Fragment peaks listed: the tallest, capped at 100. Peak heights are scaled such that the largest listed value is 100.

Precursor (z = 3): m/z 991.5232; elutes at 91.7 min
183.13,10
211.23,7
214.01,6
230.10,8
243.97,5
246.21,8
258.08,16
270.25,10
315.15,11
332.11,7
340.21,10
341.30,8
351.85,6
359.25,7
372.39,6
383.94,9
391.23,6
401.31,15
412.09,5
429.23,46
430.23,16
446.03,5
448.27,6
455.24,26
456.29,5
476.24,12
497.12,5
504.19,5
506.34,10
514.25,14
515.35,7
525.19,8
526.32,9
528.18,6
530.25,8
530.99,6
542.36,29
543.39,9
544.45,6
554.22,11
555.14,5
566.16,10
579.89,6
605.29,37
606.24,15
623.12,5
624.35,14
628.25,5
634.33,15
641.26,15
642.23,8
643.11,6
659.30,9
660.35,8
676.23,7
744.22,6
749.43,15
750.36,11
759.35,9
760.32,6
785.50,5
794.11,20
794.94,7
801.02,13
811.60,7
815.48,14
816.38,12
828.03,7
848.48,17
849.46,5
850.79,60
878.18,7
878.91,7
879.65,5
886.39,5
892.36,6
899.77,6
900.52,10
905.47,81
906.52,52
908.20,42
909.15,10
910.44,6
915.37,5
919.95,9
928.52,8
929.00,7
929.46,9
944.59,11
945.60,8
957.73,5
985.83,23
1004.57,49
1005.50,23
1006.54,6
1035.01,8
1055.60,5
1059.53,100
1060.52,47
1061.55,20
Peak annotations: y2 +VK (246.21), y3 +L (359.25), y4 +F (506.34), y5 +Q (634.33), y6 +D (749.43), y7 +V (848.48), y8 +G (905.47), y9 +V (1004.57), y17++ (908.20), y18++ +V (957.73), b4 (476.24), b5 +E (605.29), b7 +PI (815.48), b8 +E (944.59), b9 +D (1059.53), b9++ (530.25), b14++ (794.11), b15++ +I (850.79), b17++ +VG (928.52), b19++ +LV (1035.01), a4 (448.27), p-H2O+++ (985.83), b5 13C (606.24), y7 13C (849.46), y8 13C (906.52), b8 13C (945.60), y9 13C (1005.50), b9 13C (1060.52)
Best hit: GRYVEPIEDVPC(+57.02)GNIVGLVGVDQFLVK
Confidence: 0.99
Modified residues: carbamidomethylation on C12 | Share of listed intensity explained: 52% | Bond coverage: 17 of 26 | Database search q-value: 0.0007 | Taxon: Mus musculus | Measured neutral mass: 2971.548 Da

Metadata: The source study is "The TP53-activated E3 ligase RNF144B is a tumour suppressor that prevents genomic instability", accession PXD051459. Organism(s): Mus musculus. Experimental condition: material: oncogene-expressing (E1A, HRas G12V) mouse embryonic fibroblasts; genotype: control shRNA (Renilla); medium: DMEM with 10% FBS. The sample was digested using trypsin. The instrument was Orbitrap Eclipse, and the fragmentation method was HCD. Fragment tolerance: 0.5 m/z.